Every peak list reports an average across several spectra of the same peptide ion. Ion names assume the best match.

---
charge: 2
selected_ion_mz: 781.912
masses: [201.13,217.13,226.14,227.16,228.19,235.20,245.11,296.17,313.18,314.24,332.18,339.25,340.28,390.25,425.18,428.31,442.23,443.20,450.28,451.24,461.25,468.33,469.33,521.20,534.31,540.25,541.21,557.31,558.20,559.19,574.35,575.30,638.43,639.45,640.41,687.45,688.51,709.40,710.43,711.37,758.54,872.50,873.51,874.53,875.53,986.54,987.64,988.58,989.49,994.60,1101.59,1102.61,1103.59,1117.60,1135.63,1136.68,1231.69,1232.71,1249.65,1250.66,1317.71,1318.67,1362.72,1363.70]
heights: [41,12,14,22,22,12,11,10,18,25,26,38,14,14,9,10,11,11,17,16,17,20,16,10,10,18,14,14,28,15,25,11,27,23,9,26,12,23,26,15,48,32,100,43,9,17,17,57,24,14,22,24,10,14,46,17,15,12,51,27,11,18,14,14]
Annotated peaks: 390.25 [y4], 461.25 [y5], 574.35 [y6], 687.45 [y7], 758.54 [y8], 873.51 [y9], 988.58 [y10], 1135.63 [y11], 1249.65 [y12], 1362.72 [y13], 201.13 [b2], 314.24 [b3], 428.31 [b4], 1102.61 [b10], 245.11 [y2-NH3], 1117.60 [y11-H2O], 296.17 [b3-H2O], 557.31 [b5-H2O or y6-NH3], 688.51 [y7+i], 874.53 [y9+i], 1103.59 [b10+i], 1136.68 [y11+i], 1250.66 [y12+i], 1363.70 [y13+i]
Putative peptide: TVINFDN[Deamidated]AIIAAGSR
Confidence in the match: 99%
Mods: deamidation on N7 | Calculated monoisotopic mass: 1561.8100 Da | Explained intensity: 49% | Bond coverage: 10 of 14 | Source protein: Dihydrolipoyl dehydrogenase (lpdA, P0A9P0) | Residues: 134-148

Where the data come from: Sample species: Escherichia coli. These are HCD spectra. Low-resolution MS/MS; allow 0.5 m/z on fragment masses.